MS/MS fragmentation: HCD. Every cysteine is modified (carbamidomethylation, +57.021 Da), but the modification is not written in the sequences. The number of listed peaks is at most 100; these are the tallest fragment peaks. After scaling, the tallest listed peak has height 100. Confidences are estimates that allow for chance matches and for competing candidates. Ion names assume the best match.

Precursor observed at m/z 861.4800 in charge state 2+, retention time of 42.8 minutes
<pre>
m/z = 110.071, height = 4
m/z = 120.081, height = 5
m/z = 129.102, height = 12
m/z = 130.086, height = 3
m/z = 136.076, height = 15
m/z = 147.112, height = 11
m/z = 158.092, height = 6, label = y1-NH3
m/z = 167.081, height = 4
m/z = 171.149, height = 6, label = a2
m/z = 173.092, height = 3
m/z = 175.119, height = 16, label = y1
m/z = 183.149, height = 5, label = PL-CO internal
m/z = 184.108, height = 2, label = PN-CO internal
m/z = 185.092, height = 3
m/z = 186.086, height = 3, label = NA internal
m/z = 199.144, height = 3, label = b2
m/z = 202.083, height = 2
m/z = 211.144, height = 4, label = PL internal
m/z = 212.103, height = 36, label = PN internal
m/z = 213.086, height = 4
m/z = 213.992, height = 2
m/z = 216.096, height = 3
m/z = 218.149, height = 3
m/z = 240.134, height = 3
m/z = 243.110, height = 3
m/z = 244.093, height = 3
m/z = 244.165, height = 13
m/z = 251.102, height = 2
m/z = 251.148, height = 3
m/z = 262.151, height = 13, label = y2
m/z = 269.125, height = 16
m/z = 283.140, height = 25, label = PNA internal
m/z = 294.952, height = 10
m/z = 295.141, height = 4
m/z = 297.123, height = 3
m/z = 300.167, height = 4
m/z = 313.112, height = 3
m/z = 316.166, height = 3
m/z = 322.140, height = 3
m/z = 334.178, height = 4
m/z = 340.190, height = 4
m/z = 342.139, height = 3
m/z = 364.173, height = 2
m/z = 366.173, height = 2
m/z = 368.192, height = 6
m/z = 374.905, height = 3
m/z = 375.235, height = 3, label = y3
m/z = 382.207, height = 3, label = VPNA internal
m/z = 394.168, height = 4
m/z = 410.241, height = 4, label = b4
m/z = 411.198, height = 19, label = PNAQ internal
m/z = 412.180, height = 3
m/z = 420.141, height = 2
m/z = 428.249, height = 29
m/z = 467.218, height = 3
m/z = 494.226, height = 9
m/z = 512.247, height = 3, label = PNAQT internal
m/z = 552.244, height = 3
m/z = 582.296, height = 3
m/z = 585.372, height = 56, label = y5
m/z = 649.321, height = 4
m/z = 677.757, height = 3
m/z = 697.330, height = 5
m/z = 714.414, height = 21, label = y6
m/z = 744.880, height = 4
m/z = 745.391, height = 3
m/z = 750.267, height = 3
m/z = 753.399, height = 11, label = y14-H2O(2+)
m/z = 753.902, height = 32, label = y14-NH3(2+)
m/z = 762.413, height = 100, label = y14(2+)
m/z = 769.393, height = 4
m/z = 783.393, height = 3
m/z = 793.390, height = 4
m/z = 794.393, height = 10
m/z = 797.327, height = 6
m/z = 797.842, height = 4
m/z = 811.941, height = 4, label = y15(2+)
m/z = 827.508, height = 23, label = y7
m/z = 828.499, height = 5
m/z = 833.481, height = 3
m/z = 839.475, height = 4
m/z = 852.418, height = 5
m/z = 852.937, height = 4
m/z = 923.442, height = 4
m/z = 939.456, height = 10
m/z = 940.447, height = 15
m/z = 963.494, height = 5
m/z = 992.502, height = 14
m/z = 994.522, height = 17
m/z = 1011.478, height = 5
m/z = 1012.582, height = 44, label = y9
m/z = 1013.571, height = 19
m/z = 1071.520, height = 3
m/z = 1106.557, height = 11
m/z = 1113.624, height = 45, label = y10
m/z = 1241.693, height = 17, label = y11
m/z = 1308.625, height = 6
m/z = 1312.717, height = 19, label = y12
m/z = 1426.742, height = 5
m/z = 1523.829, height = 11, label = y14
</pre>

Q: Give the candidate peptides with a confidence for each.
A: {"VVPNAQTGQLEPLLSR": "near certain, 99%"}

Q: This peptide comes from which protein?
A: Proline dehydrogenase 1, mitochondrial (PRODH, O43272), residues 332 to 347.

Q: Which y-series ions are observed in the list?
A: y1, y2, y3, y5, y6, y7, y9, y10, y11, y12, y14 and y15.